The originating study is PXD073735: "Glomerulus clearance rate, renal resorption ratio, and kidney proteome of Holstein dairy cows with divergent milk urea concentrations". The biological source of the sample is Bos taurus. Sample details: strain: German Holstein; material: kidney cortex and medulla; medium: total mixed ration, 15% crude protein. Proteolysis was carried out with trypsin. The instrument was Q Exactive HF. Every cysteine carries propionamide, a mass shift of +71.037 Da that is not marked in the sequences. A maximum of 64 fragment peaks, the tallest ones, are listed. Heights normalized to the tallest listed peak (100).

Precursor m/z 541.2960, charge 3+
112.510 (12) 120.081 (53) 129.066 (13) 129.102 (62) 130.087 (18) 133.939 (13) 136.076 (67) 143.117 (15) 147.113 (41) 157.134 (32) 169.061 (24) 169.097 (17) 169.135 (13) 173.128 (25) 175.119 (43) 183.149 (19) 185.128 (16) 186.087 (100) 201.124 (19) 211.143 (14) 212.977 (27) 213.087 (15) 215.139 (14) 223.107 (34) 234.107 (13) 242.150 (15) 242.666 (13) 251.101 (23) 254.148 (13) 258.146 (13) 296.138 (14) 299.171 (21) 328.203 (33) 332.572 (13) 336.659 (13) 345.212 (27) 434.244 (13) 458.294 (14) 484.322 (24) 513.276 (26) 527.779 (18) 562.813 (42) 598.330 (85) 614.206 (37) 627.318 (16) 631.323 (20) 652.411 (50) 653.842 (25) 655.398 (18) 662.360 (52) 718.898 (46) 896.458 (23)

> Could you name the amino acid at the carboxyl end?
Arginine [R].

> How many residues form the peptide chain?
Residues: 15.

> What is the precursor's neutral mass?
(m/z − 1.00728) × 3 = 1620.866 Da.

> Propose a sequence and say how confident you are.
GQIQAVASPDNPIRR
P(correct): 0.99

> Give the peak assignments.
186.087: b2 | 598.330: y11^2 | 662.360: y12^2 | 718.898: y13^2 | 175.119: y1 | 562.813: y10^2 | 328.203: y5^2 | 513.276: y9^2 | 653.842: y12-NH3^2 | 169.061: b2-NH3 | 299.171: b3 | 655.398: y5 | 242.150: AVA internal | 434.244: y7^2 | 258.146: VAS internal

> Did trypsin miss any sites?
1 missed: after R14.

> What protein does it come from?
T-complex 11 like 1 (TCP11L1, A0A3Q1LT06), residues 426 to 440.